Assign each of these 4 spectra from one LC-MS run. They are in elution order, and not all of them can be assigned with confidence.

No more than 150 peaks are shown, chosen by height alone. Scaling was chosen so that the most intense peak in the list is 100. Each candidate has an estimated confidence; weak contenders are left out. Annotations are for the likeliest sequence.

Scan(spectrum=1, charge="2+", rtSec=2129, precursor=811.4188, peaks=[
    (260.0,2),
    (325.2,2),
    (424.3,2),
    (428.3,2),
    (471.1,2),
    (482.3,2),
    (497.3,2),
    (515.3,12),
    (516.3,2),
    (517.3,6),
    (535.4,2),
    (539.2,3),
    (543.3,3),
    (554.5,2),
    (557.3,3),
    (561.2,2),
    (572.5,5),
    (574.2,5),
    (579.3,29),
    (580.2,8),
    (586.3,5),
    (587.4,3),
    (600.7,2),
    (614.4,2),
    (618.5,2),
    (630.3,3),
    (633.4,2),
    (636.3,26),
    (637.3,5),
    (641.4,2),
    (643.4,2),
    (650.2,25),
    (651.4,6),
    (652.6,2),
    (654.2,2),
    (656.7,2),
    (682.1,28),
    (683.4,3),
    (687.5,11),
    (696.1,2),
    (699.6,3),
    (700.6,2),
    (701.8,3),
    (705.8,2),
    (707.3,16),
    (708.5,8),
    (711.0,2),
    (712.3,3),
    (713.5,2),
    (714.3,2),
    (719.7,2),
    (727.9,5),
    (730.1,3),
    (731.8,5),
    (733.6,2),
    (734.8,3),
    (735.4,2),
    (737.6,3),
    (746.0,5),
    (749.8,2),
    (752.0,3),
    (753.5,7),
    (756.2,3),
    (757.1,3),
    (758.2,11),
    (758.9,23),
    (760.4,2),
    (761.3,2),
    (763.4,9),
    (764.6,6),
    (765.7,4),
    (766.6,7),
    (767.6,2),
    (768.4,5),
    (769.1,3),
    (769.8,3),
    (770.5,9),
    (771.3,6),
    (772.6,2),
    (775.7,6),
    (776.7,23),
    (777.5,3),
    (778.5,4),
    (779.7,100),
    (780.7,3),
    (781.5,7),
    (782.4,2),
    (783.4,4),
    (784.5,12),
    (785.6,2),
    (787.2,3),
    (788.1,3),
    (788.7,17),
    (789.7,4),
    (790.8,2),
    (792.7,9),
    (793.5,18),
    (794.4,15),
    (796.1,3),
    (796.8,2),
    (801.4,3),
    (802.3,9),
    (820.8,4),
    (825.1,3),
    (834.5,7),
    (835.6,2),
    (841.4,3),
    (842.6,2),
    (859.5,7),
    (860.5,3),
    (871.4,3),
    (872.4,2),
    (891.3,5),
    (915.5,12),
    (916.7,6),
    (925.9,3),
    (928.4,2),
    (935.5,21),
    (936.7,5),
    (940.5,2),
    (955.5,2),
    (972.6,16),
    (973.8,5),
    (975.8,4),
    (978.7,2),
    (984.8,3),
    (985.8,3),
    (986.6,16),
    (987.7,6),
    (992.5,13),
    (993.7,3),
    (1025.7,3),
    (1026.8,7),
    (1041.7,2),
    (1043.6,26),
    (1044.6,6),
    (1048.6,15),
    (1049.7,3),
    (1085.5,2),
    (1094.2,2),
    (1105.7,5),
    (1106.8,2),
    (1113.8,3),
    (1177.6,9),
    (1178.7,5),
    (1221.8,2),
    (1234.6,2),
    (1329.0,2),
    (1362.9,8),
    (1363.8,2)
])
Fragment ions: {"482.3": "y4", "579.3": "y5 +P", "763.4": "y7 +LA", "834.5": "y8 +A", "935.5": "y9 +T", "1048.6": "y10 +I", "1177.6": "y11 +E", "1362.9": "y12 +K[+57.0215]", "682.1": "y12 2+", "574.2": "b4", "687.5": "b5 +I", "859.5": "b7 +TA", "972.6": "b8 +L", "1043.6": "b9 +A", "557.3": "b4-NH3", "770.5": "b6-H2O", "841.4": "b7-H2O", "760.4": "a6", "802.3": "parent-H2O 2+", "580.2": "y5 isotope", "835.6": "y8 isotope", "860.5": "b7 isotope", "936.7": "y9 isotope", "1044.6": "b9 isotope", "1049.7": "y10 isotope", "1178.7": "y11 isotope", "1363.8": "y12 isotope"}
Hits: {"MQK[+57.0215]EITALAPSTM[+15.9949]K": 0.70, "another sequence or form": 0.30}
Observed mass: 1620.823 Da

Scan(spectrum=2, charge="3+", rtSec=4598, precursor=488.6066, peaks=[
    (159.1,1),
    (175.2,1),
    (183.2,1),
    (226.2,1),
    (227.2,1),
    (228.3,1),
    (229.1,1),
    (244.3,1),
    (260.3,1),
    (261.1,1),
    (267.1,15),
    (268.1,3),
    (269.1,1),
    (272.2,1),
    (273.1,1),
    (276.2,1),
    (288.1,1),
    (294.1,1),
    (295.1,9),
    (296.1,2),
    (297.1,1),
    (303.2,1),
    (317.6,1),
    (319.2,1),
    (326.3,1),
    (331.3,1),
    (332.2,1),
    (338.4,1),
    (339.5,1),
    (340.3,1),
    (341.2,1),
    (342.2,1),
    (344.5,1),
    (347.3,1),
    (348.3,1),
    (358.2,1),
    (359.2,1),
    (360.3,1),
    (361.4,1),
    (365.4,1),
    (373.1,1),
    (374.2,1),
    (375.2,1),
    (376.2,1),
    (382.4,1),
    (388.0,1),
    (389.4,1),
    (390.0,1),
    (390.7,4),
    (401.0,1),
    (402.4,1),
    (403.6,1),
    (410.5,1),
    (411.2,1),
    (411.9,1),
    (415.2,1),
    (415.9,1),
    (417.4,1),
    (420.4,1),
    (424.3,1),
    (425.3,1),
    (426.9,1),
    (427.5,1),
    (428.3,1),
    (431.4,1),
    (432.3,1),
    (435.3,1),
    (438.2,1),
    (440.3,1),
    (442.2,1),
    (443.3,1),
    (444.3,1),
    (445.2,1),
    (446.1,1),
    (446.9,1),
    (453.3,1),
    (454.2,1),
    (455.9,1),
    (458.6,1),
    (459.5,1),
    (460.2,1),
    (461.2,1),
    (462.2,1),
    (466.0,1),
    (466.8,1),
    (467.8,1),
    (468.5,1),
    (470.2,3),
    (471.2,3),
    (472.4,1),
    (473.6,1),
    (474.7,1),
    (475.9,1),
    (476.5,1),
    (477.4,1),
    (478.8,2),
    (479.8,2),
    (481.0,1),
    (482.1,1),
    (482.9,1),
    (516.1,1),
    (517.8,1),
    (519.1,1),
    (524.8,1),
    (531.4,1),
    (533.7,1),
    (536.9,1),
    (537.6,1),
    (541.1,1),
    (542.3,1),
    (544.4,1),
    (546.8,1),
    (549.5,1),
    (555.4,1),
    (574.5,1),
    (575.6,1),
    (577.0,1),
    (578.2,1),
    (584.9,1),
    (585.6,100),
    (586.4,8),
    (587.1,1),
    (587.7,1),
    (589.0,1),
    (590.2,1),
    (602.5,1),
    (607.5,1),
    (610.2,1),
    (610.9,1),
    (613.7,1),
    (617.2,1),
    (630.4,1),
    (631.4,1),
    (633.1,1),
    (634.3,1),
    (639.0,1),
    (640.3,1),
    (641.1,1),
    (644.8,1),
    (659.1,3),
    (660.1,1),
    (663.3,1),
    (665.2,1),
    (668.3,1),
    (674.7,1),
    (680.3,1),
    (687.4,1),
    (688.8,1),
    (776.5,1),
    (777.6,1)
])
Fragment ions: nothing assigned
Hits: no peptide assigned
Observed mass: 1462.798 Da

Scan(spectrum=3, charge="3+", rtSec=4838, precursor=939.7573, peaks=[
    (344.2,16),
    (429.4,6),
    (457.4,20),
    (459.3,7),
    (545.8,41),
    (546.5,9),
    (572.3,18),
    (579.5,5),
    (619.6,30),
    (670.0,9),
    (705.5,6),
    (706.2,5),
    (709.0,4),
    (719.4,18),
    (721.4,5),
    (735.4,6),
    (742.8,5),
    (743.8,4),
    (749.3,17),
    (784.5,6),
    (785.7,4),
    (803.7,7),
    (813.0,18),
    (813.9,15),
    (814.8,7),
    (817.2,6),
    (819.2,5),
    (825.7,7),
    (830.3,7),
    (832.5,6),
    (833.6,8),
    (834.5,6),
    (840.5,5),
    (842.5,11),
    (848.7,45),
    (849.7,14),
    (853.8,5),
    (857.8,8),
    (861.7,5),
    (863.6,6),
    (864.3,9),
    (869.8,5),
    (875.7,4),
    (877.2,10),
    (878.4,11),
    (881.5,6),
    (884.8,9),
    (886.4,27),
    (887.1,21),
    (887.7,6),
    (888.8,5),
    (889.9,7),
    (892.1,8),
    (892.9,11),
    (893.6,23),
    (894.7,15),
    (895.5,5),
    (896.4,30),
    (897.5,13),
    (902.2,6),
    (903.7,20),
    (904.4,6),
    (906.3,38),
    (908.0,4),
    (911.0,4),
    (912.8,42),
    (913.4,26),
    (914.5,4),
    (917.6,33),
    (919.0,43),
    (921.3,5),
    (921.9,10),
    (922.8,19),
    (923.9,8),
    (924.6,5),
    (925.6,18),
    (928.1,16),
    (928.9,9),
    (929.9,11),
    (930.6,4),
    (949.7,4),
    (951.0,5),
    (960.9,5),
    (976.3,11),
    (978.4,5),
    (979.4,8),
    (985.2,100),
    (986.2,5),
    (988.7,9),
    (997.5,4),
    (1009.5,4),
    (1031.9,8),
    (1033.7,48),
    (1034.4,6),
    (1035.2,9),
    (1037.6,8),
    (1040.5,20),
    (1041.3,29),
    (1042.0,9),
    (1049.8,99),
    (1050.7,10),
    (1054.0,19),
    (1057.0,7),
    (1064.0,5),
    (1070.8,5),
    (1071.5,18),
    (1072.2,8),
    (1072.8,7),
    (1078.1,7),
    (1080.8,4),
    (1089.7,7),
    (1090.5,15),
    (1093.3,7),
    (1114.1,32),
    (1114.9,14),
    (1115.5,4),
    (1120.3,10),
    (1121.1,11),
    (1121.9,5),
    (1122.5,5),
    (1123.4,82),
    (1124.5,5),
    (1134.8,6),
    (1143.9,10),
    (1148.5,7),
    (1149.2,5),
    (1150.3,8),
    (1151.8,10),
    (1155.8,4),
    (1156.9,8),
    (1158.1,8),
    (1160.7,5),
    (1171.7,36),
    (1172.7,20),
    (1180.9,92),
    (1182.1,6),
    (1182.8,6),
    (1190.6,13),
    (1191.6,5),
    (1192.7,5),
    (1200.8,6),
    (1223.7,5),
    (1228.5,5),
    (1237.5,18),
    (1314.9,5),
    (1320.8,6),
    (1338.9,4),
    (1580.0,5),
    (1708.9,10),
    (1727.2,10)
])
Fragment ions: {"1090.5": "y9", "545.8": "y9 2+", "619.6": "y10 2+ +F", "670.0": "y11 2+ +T", "784.5": "y14 2+ +ASA", "813.0": "y15 2+ +G", "848.7": "y16 2+ +A", "906.3": "y17 2+ +D", "985.2": "y19 2+ +TG", "1049.8": "y20 2+ +E", "1123.4": "y21 2+ +F", "1180.9": "y22 2+ +D", "864.3": "b17 2+", "912.8": "b18 2+ +P", "925.6": "y18-H2O 2+", "1040.5": "y20-H2O 2+", "1171.7": "y22-H2O 2+", "1033.7": "b20-H2O 2+", "749.3": "y21 3+ or y13 2+", "1237.5": "y10 or y23 2+"}
Hits: {"[+43.0058]-ADDLDFETGDAGASATFPMQC[+57.0215]SALRK": 0.45, "another sequence or form": 0.55}
Observed mass: 2816.250 Da

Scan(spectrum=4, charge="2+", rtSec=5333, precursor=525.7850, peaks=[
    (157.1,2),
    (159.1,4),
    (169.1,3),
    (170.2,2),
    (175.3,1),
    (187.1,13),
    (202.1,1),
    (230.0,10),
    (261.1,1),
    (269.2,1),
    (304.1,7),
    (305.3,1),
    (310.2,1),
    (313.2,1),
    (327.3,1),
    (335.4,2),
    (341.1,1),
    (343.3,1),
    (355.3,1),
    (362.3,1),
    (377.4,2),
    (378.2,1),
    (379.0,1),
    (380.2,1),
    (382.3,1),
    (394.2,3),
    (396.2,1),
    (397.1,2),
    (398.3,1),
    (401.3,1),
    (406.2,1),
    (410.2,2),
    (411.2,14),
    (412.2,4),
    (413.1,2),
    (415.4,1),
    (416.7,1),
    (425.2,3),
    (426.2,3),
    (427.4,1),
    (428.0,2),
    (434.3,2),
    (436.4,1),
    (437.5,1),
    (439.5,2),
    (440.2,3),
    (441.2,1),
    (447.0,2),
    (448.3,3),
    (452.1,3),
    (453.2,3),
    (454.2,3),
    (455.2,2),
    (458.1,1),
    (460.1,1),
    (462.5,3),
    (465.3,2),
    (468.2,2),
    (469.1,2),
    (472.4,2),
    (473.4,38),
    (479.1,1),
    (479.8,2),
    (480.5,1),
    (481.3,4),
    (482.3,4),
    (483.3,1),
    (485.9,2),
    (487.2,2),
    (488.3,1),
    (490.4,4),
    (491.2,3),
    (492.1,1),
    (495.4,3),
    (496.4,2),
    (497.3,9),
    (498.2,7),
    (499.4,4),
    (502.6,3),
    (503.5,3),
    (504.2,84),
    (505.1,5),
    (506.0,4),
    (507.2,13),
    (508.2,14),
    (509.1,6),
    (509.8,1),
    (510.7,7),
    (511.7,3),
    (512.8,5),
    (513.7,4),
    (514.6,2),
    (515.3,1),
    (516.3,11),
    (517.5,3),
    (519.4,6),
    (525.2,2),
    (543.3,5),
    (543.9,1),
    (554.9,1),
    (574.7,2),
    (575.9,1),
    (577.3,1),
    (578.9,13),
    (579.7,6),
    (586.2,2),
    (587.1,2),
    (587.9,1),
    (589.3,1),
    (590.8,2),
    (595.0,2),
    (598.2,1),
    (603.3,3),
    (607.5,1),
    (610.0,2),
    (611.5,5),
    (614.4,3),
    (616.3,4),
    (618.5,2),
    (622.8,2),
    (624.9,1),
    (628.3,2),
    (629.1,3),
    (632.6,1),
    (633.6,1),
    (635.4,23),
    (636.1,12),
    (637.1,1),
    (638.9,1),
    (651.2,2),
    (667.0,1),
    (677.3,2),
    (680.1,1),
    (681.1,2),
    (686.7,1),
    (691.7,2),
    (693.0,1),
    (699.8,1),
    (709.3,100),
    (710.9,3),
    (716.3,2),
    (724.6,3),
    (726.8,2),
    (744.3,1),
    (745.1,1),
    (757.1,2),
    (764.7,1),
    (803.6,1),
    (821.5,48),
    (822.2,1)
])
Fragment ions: {"448.3": "y4", "821.5": "y7 +PLY", "411.2": "y7 2+", "230.0": "b1 +[+43.0058]-W", "440.2": "b3 +PL", "603.3": "b4 +Y", "159.1": "W immonium", "441.2": "b3 isotope"}
Hits: {"[+43.0058]-WPLYLSTK": 0.40, "another sequence or form": 0.60}
Observed mass: 1049.555 Da

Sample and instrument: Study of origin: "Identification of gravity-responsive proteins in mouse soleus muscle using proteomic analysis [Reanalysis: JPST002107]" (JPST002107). Derived from Mus musculus. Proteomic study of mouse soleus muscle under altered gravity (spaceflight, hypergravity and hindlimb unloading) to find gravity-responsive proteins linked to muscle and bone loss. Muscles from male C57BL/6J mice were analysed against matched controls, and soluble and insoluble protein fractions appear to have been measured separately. Soleus muscle proteins, apparently split into soluble and insoluble fractions, tryptic digestion, LC-MS/MS data-dependent acquisition on LTQ Orbitrap Elite; Mascot search against UniProt, 1% FDR; label-free quantification in Progenesis. The digestion used trypsin. Acquired on LTQ Orbitrap Elite with CID. Low-resolution MS/MS; allow 0.5 m/z on fragment masses.